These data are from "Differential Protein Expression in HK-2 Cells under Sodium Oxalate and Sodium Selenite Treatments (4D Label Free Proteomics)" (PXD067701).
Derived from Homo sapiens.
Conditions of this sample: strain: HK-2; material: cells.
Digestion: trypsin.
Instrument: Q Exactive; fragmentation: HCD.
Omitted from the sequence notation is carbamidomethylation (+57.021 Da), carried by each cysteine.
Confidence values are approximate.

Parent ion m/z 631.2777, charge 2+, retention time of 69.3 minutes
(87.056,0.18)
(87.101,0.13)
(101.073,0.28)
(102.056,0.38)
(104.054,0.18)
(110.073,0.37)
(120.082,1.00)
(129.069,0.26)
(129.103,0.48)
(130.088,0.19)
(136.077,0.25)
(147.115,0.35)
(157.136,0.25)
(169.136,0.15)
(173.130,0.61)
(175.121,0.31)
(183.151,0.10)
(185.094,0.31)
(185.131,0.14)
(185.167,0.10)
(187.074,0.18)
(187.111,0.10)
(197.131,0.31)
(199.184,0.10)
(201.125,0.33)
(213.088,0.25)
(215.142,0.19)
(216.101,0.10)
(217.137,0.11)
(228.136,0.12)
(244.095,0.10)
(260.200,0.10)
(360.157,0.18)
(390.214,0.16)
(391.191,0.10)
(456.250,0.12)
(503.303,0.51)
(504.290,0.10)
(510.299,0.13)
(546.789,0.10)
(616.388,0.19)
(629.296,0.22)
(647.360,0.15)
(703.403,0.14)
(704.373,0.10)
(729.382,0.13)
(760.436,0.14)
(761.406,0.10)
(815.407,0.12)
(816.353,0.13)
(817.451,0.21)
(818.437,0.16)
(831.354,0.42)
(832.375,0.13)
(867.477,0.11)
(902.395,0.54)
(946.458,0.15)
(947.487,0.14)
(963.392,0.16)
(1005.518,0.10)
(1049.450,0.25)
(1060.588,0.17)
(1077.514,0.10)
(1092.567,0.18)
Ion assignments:
| m/z | ion |
|---|---|
| 120.082 | imm F |
| 175.121 | y1 |
| 185.094 | a2 |
| 213.088 | b2 |
| 360.157 | b3 |
| 629.296 | y4 |
| 831.354 | y6 |
| 902.395 | y7 |
| 1049.450 | y8 |
Peptide call: DPFASDCFFR (near certain, 99%)
PTMs: only the fixed ones
Theoretical neutral mass: 1260.5234 Da
Share of listed intensity explained: 25%
Protein: Epidermal growth factor receptor substrate 15 (EPS15, P42566)
Specificity: one end was not made by the enzyme
Order not fixed by the main ion series: D1-P2, S5-D6, C7-F9